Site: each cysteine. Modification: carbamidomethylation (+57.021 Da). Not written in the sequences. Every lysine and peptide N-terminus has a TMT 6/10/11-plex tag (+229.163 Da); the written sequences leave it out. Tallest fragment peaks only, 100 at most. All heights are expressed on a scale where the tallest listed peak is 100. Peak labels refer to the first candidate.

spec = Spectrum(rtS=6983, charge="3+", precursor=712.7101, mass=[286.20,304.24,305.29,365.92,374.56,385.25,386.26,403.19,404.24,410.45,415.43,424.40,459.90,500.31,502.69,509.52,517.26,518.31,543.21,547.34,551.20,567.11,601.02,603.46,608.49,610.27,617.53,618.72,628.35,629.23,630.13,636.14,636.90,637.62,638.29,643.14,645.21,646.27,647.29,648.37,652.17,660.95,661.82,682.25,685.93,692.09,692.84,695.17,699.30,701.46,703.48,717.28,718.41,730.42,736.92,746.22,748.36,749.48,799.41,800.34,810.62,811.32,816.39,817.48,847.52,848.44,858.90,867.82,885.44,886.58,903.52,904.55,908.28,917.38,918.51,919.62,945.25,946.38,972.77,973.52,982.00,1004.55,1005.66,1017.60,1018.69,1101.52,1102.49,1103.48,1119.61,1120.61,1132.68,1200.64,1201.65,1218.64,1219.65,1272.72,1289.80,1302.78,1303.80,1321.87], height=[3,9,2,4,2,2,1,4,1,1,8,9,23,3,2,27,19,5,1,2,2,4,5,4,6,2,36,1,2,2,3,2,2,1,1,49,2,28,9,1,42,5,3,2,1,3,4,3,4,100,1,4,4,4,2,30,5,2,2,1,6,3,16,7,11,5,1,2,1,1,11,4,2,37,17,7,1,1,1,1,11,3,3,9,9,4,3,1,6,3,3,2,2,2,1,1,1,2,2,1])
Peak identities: {"y2+": 304.24, "y3+": 403.19, "y4+": 517.26, "y5+": 646.27, "y6+": 717.28, "y7+": 816.39, "y8+": 903.52, "y9+": 1004.55, "y10+": 1119.61, "y11+": 1218.64, "b3+": 547.34, "b5+": 748.36, "b6+": 847.52, "b6++": 424.40, "b7++": 459.90, "b8+": 1017.60, "b8++": 509.52, "b9+": 1132.68, "b10++": 617.53, "b11++": 660.95, "b13++": 746.22, "b14++": 810.62, "b16++": 917.38, "b17++": 982.00, "y2-H2O+": 286.20, "y6-H2O+": 699.30, "y10-H2O+": 1101.52, "b5-H2O+": 730.42, "b11-H2O++": 652.17, "b12-H2O++": 701.46, "b13-H2O++": 736.92, "y3+ 13C": 404.24, "y4+ 13C": 518.31, "y5+ 13C": 647.29, "b5+ 13C": 749.48, "y7+ 13C": 817.48, "b6+ 13C": 848.44, "y8+ 13C": 904.55, "y10+ 13C": 1120.61, "y11+ 13C": 1219.65}
Match: FGINSVAVDTSVAENVER, 99%
Formula: C89[13C]4H151N24[15N]O32 | Theoretical neutral mass: 2135.1062 Da | Precursor mass error: +1.1 ppm | Explained intensity: 71% | Bonds covered: 14 of 17 | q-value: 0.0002 | From protein: Methionine gamma-lyase (PAPYR_5066, A0ABQ8UQM8) | Location: 178-195 | Taxon: Paratrimastix pyriformis | Neutral mass: 2135.108 Da | Order taken from the database: F1-I3, N4-S5

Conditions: Species sampled: Paratrimastix pyriformis. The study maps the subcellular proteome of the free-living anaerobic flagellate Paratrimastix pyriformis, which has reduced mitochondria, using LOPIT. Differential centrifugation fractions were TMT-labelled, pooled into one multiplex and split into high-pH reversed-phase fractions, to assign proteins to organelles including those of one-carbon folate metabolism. Experimental condition: material: cells; tmt channels: differential centrifugation subcellular fractions (LOPIT). Digest: trypsin. Recorded with CID fragmentation (instrument: Orbitrap Fusion). Fragment tolerance: 0.5 m/z.